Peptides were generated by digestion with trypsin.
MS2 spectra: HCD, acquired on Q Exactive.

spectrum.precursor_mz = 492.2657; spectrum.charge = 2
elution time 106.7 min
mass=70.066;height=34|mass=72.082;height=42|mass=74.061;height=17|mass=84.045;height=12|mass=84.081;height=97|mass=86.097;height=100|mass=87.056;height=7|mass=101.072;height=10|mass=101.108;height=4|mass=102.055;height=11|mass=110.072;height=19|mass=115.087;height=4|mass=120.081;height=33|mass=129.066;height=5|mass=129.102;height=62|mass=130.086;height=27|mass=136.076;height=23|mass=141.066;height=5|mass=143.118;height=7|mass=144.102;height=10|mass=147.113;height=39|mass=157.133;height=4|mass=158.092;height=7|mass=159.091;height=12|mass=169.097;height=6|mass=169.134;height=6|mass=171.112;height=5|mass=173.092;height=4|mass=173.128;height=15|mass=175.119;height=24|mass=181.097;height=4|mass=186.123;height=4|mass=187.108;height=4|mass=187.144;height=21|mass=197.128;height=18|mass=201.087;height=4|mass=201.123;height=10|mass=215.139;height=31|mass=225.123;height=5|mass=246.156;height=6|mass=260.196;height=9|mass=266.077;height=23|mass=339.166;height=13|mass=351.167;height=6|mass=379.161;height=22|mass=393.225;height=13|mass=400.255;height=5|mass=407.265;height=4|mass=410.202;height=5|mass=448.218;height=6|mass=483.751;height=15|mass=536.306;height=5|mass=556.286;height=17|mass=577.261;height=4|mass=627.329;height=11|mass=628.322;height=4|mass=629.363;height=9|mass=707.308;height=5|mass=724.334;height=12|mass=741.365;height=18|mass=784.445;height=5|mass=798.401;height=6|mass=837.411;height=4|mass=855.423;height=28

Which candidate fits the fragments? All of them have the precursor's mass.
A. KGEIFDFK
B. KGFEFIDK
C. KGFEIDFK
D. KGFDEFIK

Answer: D (KGFDEFIK).

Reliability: almost certain, 99%
Peak labels: 84.045 [immonium E-H2O]; 84.081 [immonium K-NH3]; 86.097 [immonium L/I]; 101.108 [a(1)]; 102.055 [immonium E]; 120.081 [immonium F]; 129.102 [y(1)-H2O]; 130.086 [y(1)-NH3]; 147.113 [y(1)]; 169.097 [b(2)-NH3]; 186.123 [b(2)]; 260.196 [y(2)]; 407.265 [y(3)]; 410.202 [b(7)-H2O^2+]; 448.218 [b(4)]; 483.751 [precursor-NH3^2+]; 536.306 [y(4)]; 577.261 [b(5)]; 707.308 [b(6)-NH3]; 724.334 [b(6)]; 798.401 [y(6)]; 837.411 [b(7)]; 855.423 [y(7)]